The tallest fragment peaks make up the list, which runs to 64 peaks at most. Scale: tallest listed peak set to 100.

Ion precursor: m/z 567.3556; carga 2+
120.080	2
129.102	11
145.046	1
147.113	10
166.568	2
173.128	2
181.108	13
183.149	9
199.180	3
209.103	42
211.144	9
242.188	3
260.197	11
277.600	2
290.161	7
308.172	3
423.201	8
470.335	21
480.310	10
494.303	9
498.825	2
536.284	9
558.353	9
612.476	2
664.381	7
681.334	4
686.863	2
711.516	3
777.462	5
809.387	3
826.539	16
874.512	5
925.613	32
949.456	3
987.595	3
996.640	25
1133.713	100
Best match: HAVDLKPILK
Reliability: almost certain, 99%
Other candidates: none in contention
Modified residues: none | Chemical formula: C53H92N14O13 | Monoisotopic mass: 1132.6968 Da | Mass error: -0.2 ppm | Matched intensity: 65% | Cleavages seen: 8 of 9 | Source protein: Fatty-acid amide hydrolase 2-B (LOC113492604, A0A7E5VCC2)
Labelled peaks: 147.113 = y1 +K | 260.197 = y2 +L | 470.335 = y4 +PI | 711.516 = y6 +LK | 826.539 = y7 +D | 925.613 = y8 +V | 996.640 = y9 +A | 498.825 = y9++ | 209.103 = b2 +HA | 308.172 = b3 +V | 423.201 = b4 +D | 536.284 = b5 +L | 664.381 = b6 +K | 874.512 = b8 +PI | 987.595 = b9 +L | 494.303 = b9++ | 129.102 = y1-H2O | 242.188 = y2-H2O | 290.161 = b3-H2O | 181.108 = a2 | 558.353 = precursor-H2O++ | 183.149 = int(PI-CO) | 211.144 = int(PI)

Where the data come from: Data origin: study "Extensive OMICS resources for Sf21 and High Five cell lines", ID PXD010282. The study's record names Spodoptera frugiperda and Trichoplusia ni. The sample: strain: High Five; material: cells; extract: tryptic peptides, high pH reversed-phase prefractionated; method: MaxQuant Andromeda peak list, HCD FTMS. Proteins were digested with trypsin. Fragment peaks have been charge-reduced to 1+ wherever their charge could be determined.